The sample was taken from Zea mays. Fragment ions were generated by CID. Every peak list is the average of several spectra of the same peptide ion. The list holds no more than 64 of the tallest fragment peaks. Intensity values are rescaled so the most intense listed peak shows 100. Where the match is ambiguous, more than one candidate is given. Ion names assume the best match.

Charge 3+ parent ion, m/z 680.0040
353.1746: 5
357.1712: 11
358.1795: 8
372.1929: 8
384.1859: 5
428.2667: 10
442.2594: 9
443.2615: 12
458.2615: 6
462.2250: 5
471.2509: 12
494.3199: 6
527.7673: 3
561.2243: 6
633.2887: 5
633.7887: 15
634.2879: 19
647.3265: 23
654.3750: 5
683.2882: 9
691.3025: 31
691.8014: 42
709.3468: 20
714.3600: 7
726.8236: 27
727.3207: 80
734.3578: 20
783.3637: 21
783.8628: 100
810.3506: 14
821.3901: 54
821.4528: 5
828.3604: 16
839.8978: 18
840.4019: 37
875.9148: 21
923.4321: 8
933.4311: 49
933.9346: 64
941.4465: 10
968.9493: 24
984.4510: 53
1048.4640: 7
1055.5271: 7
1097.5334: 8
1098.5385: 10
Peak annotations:
m/z 647.33: y(7)
m/z 734.36: y(8)
m/z 821.39: y(9)
m/z 984.45: y(10)
m/z 1097.53: y(11)
m/z 727.32: b(7)
m/z 828.36: b(8)
m/z 941.45: b(9)
m/z 471.25: y(5)-H2O
m/z 810.35: b(8)-H2O
m/z 923.43: b(9)-H2O
m/z 357.17: internal-TTGP
m/z 1098.54: y(11) isotope
Plausible peptides:
1. VTQDDPATLLYSSGTTGPSK, probability 90%
Intensity explained: 34%